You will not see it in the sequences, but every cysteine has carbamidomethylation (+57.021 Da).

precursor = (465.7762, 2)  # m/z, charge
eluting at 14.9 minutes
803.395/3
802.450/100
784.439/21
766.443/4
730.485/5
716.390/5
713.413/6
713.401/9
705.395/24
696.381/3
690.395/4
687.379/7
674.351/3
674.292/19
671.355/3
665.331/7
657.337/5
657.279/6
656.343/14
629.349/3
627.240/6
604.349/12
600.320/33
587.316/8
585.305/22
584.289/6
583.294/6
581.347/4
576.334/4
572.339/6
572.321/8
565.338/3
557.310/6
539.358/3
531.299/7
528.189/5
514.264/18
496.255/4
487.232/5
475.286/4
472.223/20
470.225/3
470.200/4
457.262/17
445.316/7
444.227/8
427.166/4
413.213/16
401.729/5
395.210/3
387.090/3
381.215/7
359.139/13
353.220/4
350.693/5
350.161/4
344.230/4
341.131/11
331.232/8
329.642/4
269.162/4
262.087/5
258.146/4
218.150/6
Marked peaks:
  218.150 y2+ +AK
  331.232 y3+ +L
  604.349 y5+ +CI
  705.395 y6+ +T
  802.450 y7+ +P
  401.729 y7++
  487.232 b4+
  600.320 b5+ +I
  713.401 b6+ +L
  784.439 b7+ +A
  587.316 y5-NH3+
  687.379 y6-H2O+
  470.200 b4-NH3+
  583.294 b5-NH3+
  696.381 b6-NH3+
  572.321 a5+
  457.262 p-NH3++
  262.087 int TC
  359.139 int PTC
  472.223 int PTCI
  585.305 int PTCIL
  656.343 int PTCILA
Rank 1: KPTCILAK
Confidence: high, 99%
Mods: only the fixed ones
Chemical formula: C41H75N11O11S
Monoisotopic mass: 929.5368 Da
Cleavages seen: 7 of 7
Precursor neutral mass: 929.538 Da
Order taken from the database: none

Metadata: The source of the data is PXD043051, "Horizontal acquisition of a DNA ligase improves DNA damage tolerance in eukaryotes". Sample: Adineta vaga. Experimental condition: material: whole animal soluble protein extract. The digestion used trypsin. Acquisition was done on timsTOF Pro.